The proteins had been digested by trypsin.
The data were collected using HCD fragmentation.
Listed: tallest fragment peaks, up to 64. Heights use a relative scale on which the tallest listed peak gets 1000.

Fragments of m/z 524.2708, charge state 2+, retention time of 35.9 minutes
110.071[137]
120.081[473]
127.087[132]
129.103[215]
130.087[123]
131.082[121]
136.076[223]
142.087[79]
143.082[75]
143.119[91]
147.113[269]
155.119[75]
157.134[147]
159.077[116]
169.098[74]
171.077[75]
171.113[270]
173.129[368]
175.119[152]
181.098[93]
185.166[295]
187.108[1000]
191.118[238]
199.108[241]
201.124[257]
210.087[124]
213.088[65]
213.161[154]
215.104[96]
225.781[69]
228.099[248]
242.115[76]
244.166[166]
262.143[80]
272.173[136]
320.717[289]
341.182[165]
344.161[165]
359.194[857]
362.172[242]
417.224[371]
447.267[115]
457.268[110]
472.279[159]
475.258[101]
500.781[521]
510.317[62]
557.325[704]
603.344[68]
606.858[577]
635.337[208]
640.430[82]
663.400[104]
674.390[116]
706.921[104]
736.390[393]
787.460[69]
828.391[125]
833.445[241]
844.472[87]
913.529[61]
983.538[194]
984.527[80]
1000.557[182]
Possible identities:
  DVPTYLPDK [99%]
Modifications: none | Chemical formula: C48H74N10O16 | Monoisotopic mass: 1046.5284 Da | Mass error: -1.3 ppm | Share of listed intensity explained: 37% | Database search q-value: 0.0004 | Observed mass: 1046.527 Da | Residues the ladder does not order: D1-V2
Ions assigned:
- 147.113: y1
- 262.143: y2
- 359.194: y3
- 472.279: y4
- 635.337: y5
- 736.390: y6
- 833.445: y7
- 417.224: y7^2+
- 215.104: b2
- 129.103: y1-18
- 130.087: y1-17
- 341.182: y3-18
- 187.108: a2
- 344.161: int. PTY-18
- 362.172: int. PTY
- 475.258: int. PTYL
- 136.076: imm(Y)